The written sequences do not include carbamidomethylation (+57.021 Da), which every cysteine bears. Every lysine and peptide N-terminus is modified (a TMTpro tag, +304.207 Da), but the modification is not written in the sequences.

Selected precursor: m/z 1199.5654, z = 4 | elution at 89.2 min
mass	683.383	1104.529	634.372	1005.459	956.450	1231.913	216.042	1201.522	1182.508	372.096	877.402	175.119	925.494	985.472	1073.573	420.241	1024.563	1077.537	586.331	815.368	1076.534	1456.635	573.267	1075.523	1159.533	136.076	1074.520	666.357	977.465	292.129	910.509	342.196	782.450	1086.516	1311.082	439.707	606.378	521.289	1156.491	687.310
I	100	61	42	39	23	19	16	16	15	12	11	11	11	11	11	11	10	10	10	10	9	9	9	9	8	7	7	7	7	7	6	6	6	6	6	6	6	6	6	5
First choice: DTIY[Phospho]QVPPSY[Phospho]QNQGIYQVPTGHGTQEQEVYQVPPSVQR (confidence 35%); else DTIY[Phospho]QVPPSYQNQGIY[Phospho]QVPTGHGTQEQEVYQVPPSVQR (confidence 35%); else DTIY[Phospho]QVPPSYQNQGIYQVPTGHGT[Phospho]QEQEVYQVPPSVQR (confidence 5%); else DTIY[Phospho]QVPPSYQNQGIYQVPT[Phospho]GHGTQEQEVYQVPPSVQR (confidence 5%)
The doubt is over which residue is modified.
Protein: Enhancer of filamentation 1 (NEDD9, Q14511); Observed mass: 4794.232 Da
Peak annotations (best match): 683.383 is y(6), 1104.529 is b(6), 634.372 is b(3), 1005.459 is b(5), 216.042 is imm(Y(ph)), 372.096 is int. Y[Phospho]Q, 877.402 is b(4), 175.119 is y(1), 1073.573 is y(9), 420.241 is b(1), 1077.537 is a(6) M+1, 586.331 is y(5), 1076.534 is a(6), 136.076 is imm(Y), 666.357 is y(6)-NH3, 977.465 is a(5), 292.129 is int. YQ, 910.509 is y(8), 342.196 is y(6)++, 782.450 is y(7), 1086.516 is b(6)-H2O, 606.378 is a(3), 521.289 is b(2)

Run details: Sample: Homo sapiens. Conditions of this sample: strain: SU.86.86; material: pancreatic cancer cells. The enzyme used for digestion was trypsin. Note that the data were acquired on Orbitrap Exploris 480 with HCD fragmentation.